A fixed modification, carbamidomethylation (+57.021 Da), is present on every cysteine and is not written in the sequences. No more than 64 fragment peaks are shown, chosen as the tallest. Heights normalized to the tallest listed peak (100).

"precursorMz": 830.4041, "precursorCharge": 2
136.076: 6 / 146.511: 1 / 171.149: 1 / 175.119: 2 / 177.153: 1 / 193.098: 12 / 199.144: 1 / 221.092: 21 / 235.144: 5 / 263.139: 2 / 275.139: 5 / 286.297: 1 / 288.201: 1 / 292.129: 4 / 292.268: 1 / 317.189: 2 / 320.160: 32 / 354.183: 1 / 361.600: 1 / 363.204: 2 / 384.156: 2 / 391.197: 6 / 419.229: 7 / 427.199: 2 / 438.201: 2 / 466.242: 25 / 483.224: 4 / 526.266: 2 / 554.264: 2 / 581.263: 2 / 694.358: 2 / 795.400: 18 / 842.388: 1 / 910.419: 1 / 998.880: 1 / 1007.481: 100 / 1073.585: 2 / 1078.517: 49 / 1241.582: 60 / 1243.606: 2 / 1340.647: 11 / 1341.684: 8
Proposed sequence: GYVVYAPDTIDYGAR, probability 99%
PTMs: none
Formula: C76H110N18O24
Theoretical neutral mass: 1658.7940 Da
Precursor mass error: -0.2 ppm
Matched intensity: 88%
Cleavages seen: 11 of 14
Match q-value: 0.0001
Protein: Histone-lysine N-methyltransferase 2C-like (LOC113500809, A0A7E5W9Z4)
Species: Trichoplusia ni
Order not shown by the fragments: G1-Y2, Y12-A14
Explained peaks: y1 175.119, y4 466.242, y5 581.263, y6 694.358, y7 795.400, y8 910.419, y9 1007.481, y10 1078.517, y11 1241.582, y12 1340.647, b2 221.092, b3 320.160, b4 419.229, a2 193.098, int VV-CO 171.149, int VV 199.144, int YV-CO 235.144, int YV 263.139, int YGA 292.129, Y immonium 136.076

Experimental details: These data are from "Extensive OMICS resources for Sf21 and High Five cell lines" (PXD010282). The study covers Spodoptera frugiperda and Trichoplusia ni. Recorded for this sample: strain: High Five; material: cells; extract: tryptic peptides, high pH reversed-phase prefractionated; method: MaxQuant Andromeda peak list, HCD FTMS. Enzyme used for proteolysis: trypsin. Note that fragments of known charge are reported as if singly charged.